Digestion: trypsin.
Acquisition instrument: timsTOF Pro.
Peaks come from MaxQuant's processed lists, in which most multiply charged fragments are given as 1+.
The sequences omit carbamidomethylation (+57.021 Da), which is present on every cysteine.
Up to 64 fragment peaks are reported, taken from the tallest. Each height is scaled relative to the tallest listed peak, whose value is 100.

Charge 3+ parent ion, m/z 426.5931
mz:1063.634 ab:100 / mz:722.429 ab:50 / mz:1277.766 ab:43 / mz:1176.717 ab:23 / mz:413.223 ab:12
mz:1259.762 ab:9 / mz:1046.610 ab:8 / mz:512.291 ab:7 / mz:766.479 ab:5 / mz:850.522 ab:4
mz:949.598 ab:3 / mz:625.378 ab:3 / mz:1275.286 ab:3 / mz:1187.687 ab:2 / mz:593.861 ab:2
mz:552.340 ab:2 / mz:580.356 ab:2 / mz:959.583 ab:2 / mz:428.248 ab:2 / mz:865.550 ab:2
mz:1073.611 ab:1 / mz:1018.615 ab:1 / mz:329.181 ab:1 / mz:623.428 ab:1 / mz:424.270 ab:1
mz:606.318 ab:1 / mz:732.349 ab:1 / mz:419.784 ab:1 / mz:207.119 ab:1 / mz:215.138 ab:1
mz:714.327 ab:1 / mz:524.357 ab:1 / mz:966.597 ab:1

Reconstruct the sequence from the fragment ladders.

The neutral mass of the precursor (m/z 426.5931, 3+) is 1276.757 Da.

Stepping through the y ions from the C-terminus, beginning from water plus a proton (19.018):
y? 413.223: +394.205 = an unresolved gap
y? 512.291: +99.068 = V
y? 625.378: +113.087 = L/I
y? 722.429: +97.051 = P
y? 850.522: +128.093 = K
y? 949.598: +99.076 = V
y? 1063.634: +114.036 = N
y? 1176.717: +113.083 = L/I
MH+ exceeds the last y ion by 101.05, corresponding to T

b series | from N-terminus | start H+ (1.007):
b2 215.138: +214.131 = a gap that could be L/I + T
b3 329.181: +114.043 = N
b4 428.248: +99.067 = V
b? 766.479: +338.231 = an unresolved gap
b? 865.550: +99.071 = V
b? 966.597: +101.047 = T
Gap between the last b ion and the whole peptide (MH+, less water): 293.16 = a gap that could be H + R

So far the sequence reads TLNVKPLVT(293.16 Da), with masses in place of the unread parts. L stands for leucine or isoleucine, which have the same mass.

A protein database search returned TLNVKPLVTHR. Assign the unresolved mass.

HR accounts for the 293.16 gap (calc. 293.160).
Peptide mass: 1276.762 Da (calculated).

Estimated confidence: firm, 99%
Labelled peaks: {"207.119": "y3^2+", "215.138": "b2", "329.181": "b3", "413.223": "y3", "424.270": "b8-H2O^2+", "428.248": "b4", "512.291": "y4", "580.356": "y10-NH3^2+", "625.378": "y5", "722.429": "y6", "766.479": "b7", "850.522": "y7", "865.550": "b8", "949.598": "y8", "966.597": "b9", "1046.610": "y9-NH3", "1063.634": "y9", "1176.717": "y10", "1277.766": "prec"}